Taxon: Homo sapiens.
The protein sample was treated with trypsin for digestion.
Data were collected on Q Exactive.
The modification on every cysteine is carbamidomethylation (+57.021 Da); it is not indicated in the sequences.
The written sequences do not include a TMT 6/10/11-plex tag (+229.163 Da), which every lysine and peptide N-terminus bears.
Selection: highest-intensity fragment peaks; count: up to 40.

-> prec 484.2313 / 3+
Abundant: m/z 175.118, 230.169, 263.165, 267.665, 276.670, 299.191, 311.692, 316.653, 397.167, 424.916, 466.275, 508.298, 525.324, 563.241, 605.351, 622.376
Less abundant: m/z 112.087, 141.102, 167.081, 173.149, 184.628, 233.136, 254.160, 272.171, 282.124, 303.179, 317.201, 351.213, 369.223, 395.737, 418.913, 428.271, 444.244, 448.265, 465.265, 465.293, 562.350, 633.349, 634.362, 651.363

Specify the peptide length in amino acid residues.
10 residues long.

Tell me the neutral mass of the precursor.
With 1.00728 as the proton mass, (m/z − 1.00728) × 3 = 1449.672 Da.

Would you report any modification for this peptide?
Yes, the peptide has phosphorylation on S1 and phosphorylation on S3.

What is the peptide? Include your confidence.
1. S[+79.9663]PS[+79.9663]PAPPPRR, 99%

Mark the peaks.
y1: 175.118
y3: 428.271
y4: 525.324
y4^2+: 263.165
y5: 622.376
y5^2+: 311.692
y7^2+: 395.737
b1: 397.167
y4-NH3: 508.298
y5-NH3: 605.351
y5-NH3^2+: 303.179
b3-H3PO4: 563.241
PR internal: 254.160
PPR internal: 351.213
PPPR internal: 448.265
R-NH3 immonium: 112.087
whole tag: 230.169